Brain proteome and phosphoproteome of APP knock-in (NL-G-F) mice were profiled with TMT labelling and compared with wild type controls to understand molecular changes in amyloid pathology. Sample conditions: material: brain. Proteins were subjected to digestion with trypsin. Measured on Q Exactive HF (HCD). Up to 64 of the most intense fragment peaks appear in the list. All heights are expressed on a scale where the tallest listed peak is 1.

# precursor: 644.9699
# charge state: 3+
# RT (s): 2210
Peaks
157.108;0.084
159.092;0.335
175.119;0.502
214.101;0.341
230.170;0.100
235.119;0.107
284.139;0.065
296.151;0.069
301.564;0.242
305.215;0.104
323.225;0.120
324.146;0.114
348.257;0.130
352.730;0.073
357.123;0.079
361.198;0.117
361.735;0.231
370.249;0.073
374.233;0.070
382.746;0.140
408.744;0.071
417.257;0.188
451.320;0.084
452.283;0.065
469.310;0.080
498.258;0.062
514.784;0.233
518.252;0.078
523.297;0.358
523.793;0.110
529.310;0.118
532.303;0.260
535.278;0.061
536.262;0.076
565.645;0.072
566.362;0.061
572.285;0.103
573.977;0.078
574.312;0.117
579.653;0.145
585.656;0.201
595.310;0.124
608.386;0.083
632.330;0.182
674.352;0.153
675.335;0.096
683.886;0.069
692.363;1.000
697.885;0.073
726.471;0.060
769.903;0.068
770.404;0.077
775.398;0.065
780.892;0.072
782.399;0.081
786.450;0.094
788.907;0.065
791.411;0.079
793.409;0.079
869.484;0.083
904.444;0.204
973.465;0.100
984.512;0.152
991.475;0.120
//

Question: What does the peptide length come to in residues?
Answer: 11 residues long.

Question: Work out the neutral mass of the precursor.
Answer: That works out to 1931.888 Da: (m/z − 1.00728) × 3.

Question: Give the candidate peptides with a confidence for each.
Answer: (tmtpro)-FRRS(ph)ET(ph)PPHWR
Confidence: confident

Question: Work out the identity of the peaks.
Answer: 157.108 = y1-H2O, 159.092 = imm. W, 175.119 = y1, 305.215 = whole tag, 361.198 = y2, 374.233 = b3-NH3++, 382.746 = b3++, 417.257 = b4-H3PO4++, 452.283 = b1, 498.258 = y3, 518.252 = internal PPHW, 572.285 = b6-H3PO4++, 595.310 = y4, 608.386 = b2, 675.335 = y5-NH3, 692.363 = y5, 775.398 = y6-H3PO4, 904.444 = y7-H3PO4

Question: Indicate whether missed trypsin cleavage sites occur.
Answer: Total missed: 2 (after R2 and R3).

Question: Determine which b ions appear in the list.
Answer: b1, b2 and b3.